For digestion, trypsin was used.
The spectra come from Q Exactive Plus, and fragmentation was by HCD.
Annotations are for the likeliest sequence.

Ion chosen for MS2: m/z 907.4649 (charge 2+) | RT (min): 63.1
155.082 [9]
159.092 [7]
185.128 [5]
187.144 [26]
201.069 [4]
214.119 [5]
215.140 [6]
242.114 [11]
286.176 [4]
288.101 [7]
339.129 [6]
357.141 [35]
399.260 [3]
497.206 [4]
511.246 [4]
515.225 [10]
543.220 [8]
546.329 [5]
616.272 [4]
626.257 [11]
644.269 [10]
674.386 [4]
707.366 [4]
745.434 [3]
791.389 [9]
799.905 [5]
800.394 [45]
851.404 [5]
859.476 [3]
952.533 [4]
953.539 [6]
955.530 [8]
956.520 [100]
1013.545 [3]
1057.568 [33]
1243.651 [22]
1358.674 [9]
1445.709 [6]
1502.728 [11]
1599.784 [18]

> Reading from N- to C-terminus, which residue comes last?
Arginine (R)

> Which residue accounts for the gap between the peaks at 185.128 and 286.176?
Taking the difference yields 101.048, in agreement with threonine (T), residue mass 101.048.

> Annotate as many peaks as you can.
m/z 185.128: y(1)
m/z 286.176: y(2)
m/z 399.260: y(3)
m/z 546.329: y(4)
m/z 674.386: y(5)
m/z 859.476: y(7)
m/z 956.520: y(8)
m/z 1057.568: y(9)
m/z 1243.651: y(10)
m/z 1358.674: y(11)
m/z 1445.709: y(12)
m/z 1502.728: y(13)
m/z 1599.784: y(14)
m/z 800.394: y(14) 2+
m/z 215.140: b(2)
m/z 791.389: y(14)-H2O 2+
m/z 187.144: a(2)
m/z 155.082: internal PG
m/z 242.114: internal PGS
m/z 357.141: internal PGSD
m/z 543.220: internal PGSDW
m/z 644.269: internal PGSDWT
m/z 159.092: imm W

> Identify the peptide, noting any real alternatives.
TLPGSDWTPNAQFITR(+10) 0.99

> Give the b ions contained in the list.
b2.

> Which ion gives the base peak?
For m/z 956.520, the assignment is y(8): the last 8 residues (PNAQFITR), charge 1+.

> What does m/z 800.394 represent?
Ion: y(14) 2+. m/z: 800.394. Corresponds to the last 14 residues (PGSDWTPNAQFITR), charge 2+.

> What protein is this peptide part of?
Methionine--tRNA ligase, cytoplasmic (MARS1, P56192), residues 468 to 483.